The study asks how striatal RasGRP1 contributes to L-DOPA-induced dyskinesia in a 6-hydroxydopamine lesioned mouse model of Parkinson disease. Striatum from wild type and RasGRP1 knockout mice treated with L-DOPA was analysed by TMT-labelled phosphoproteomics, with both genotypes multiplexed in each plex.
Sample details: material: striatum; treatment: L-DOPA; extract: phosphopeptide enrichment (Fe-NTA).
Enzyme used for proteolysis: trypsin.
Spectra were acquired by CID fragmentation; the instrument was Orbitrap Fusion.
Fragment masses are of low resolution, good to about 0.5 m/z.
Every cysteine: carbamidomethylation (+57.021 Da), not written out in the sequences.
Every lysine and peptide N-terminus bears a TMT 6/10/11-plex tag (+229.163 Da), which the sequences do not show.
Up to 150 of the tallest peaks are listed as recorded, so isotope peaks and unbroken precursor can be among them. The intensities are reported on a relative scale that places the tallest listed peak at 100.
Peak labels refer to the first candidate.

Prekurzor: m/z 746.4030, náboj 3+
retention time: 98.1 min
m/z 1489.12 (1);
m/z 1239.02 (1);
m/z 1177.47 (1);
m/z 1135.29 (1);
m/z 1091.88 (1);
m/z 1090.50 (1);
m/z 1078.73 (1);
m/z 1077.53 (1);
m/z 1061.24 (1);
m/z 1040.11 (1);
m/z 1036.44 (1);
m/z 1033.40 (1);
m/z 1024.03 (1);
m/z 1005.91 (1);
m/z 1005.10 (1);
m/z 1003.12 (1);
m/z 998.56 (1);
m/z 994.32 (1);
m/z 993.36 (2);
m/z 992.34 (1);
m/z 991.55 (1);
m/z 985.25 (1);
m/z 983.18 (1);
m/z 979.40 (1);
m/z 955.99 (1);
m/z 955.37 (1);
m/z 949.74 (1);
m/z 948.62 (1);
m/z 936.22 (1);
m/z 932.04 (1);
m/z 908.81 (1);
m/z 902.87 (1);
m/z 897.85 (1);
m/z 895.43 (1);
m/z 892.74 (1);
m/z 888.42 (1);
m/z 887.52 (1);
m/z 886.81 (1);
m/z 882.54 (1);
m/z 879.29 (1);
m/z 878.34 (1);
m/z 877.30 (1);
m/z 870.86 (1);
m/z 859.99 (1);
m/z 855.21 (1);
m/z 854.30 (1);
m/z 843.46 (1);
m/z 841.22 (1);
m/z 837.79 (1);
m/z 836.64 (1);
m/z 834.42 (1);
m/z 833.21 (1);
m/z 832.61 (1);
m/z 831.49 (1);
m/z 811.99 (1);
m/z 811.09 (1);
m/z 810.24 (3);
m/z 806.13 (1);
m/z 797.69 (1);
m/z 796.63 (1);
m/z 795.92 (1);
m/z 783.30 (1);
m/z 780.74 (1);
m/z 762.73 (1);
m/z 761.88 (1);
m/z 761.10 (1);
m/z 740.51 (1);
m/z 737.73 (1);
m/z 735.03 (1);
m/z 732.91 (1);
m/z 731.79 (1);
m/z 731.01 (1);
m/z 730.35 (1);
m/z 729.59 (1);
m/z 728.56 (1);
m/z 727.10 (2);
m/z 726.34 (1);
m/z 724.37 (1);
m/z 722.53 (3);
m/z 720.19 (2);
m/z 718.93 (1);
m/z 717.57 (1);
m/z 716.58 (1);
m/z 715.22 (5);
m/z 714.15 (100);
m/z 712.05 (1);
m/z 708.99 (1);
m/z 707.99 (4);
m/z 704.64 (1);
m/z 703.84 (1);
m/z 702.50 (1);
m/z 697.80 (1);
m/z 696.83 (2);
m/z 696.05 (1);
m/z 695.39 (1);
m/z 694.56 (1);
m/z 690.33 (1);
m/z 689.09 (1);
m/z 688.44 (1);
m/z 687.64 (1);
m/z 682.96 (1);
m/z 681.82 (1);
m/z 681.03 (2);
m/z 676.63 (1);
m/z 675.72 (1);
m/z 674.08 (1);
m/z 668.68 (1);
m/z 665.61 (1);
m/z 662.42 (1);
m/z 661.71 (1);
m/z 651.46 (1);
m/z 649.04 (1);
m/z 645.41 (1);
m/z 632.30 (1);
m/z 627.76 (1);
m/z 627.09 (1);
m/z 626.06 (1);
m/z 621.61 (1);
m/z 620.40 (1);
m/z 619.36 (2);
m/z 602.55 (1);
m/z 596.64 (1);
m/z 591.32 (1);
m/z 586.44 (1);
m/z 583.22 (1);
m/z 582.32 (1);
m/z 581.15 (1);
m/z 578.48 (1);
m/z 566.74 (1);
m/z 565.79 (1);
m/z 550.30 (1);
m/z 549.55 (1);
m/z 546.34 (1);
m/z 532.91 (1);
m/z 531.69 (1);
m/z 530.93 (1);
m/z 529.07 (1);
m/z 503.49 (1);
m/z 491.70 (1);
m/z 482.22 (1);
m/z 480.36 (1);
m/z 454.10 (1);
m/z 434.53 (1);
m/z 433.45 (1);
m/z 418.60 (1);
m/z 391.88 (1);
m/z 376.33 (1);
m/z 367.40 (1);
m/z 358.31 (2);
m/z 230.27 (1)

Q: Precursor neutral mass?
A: The m/z less the proton mass (1.00728), all multiplied by 3, is 2236.187 Da.

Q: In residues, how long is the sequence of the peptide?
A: A total of 13 residues.

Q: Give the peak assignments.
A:
| m/z | ion |
|---|---|
| 810.24 | b(10)^2+ |
| 696.83 | b(9)-H3PO4^2+ |
| 714.15 | precursor-H3PO4^3+ |

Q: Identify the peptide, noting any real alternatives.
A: HLS[Phospho]KGVEAEEWGK, probability 0.99

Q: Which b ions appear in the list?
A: b10.

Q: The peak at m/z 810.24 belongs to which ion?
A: The ion b(10)^2+ gives the peak at m/z 810.24; it corresponds to the first 10 residues (HLSKGVEAEE), charge 2+.

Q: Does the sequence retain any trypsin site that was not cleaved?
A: 1, C-terminal to K4.

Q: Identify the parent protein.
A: Isoform 6 of Dynamin-1-like protein (Dnm1l, Q8K1M6-6), residues 93 to 105; the same sequence is also encoded elsewhere (other genes: 1).